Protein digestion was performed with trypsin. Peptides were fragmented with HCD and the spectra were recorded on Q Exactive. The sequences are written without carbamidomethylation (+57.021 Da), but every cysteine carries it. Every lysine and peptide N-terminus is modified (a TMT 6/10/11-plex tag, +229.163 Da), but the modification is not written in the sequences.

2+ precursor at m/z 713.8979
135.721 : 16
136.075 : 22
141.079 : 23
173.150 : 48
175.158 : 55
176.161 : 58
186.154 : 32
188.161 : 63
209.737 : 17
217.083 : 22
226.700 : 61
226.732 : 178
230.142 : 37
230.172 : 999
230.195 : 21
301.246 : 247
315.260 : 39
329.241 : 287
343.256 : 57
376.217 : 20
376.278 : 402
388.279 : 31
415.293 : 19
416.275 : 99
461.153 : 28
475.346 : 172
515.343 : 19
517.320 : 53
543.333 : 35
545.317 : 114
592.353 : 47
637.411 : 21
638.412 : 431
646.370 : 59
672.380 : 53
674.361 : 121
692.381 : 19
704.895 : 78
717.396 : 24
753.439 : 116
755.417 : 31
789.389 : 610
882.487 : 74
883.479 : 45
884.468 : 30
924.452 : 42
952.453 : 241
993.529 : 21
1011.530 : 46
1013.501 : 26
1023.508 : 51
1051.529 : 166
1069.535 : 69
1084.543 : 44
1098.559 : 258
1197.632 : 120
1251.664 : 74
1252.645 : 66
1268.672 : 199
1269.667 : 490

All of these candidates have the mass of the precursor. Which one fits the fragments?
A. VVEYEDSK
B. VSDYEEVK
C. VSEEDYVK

C fits best. For the b and y ions, the match counts are 4 for A, 8 for B and 14 for C.

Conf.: 90%
Explained peaks:
230.172,cleaved tag
789.389,b5
638.412,y3
376.278,y1
329.241,b1
1098.559,y7
301.246,a1
952.453,b6
475.346,y2
1051.529,b7
674.361,b4
753.439,y4
545.317,b3
416.275,b2
704.895,parent-H2O^2+
882.487,y5
646.370,a4
517.320,a3
1011.530,y6
883.479,y5 isotope
924.452,a6
388.279,a2
884.468,y5 2nd isotope
461.153,internal-SEED
217.083,internal-SE
136.075,imm. Y